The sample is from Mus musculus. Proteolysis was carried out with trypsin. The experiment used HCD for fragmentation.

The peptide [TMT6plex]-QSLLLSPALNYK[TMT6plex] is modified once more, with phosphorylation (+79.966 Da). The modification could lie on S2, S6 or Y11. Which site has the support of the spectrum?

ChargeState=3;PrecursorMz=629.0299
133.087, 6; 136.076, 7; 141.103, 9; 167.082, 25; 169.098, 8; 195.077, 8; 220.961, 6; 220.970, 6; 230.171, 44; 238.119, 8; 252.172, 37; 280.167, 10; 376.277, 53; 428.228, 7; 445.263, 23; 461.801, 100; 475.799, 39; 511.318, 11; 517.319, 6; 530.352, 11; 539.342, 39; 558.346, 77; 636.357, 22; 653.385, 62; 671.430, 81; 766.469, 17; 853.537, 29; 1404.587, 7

It sits on S6: [TMT6plex]-QSLLLS[Phospho]PALNYK[TMT6plex]. Looking at b2 at 445.263, b3 at 558.346 and b4 at 671.430, the match is with S6, not with S2. Evidence: y2 at 539.342, y3 at 653.385 and y4 at 766.469. Fits S6. Does not fit Y11.

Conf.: 99%
Peak assignments: y1 +K[TMT6plex] (376.277), y2 +Y (539.342), y3 +N (653.385), y4 +L (766.469), b2 +[TMT6plex]-QS (445.263), b3 +L (558.346), b4 +L (671.430), y3-NH3 (636.357), b6-H3PO4 (853.537), a3 (530.352), internal-PA-CO (141.103), internal-PA (169.098), immonium Y (136.076), cleaved tag (230.171)